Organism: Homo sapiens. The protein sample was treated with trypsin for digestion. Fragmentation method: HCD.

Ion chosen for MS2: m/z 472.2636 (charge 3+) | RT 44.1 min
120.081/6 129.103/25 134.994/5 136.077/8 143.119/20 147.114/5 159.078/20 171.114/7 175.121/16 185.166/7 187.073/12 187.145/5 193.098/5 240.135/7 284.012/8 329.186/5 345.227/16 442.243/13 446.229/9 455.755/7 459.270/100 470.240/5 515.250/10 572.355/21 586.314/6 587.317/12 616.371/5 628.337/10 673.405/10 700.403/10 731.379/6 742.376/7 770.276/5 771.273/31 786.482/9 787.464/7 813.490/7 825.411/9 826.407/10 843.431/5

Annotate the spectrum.
- y1, 175.12
- y3, 345.23
- y4, 459.27
- y5, 572.36
- y6, 673.41
- b2, 187.07
- b5, 515.25
- b6, 628.34
- b7, 742.38
- b8, 843.43
- y4-NH3, 442.24
- b8-H2O, 825.41
- b8-NH3, 826.41
- a2, 159.08
- int. GL-CO, 143.12
- int. GL, 171.11
- int. AEK, 329.19

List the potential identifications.
DAEKAINTLNGLR
Match confidence: 99%

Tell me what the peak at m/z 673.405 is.
Ion: y6. m/z: 673.405. Corresponds to the last 6 residues (TLNGLR), charge 1+.

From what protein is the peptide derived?
ELAV-like protein 4 (ELAVL4, P26378), residues 104 to 116 (other genes whose proteins hold it: 1).

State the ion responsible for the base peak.
The peak at m/z 459.270 belongs to y4, i.e. the last 4 residues (NGLR), charge 1+.

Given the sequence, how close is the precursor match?
Referenced to the computed m/z of 472.2598, the error is +8.0 ppm.